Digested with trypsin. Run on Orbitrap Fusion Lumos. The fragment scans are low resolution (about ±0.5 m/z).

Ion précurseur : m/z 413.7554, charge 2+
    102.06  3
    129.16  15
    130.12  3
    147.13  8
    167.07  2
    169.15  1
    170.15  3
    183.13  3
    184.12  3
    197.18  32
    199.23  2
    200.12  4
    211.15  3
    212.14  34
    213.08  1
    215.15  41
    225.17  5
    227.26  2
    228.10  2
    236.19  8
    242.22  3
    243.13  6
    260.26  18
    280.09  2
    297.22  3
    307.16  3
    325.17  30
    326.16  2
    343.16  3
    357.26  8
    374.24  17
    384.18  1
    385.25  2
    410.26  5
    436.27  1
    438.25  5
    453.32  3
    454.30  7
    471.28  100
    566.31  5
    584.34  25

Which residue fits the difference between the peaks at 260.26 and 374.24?
The gap amounts to 113.98; the matching residue is asparagine (N) at residue mass 114.04.

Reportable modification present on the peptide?
None to report.

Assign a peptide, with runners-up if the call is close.
EILPNLK
ID confidence: near certain, 99%
Could also be: none close

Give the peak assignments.
y4+ 471.28
a2+ 215.15
y5+ 584.34
y2+ 260.26
y3+ 374.24
y1-H2O+ 129.16
y4++ 236.19
y1+ 147.13
y3-NH3+ 357.26
y4-NH3+ 454.30
b2-H2O+ 225.17
b4+ 453.32
a1+ 102.06
y2-H2O+ 242.22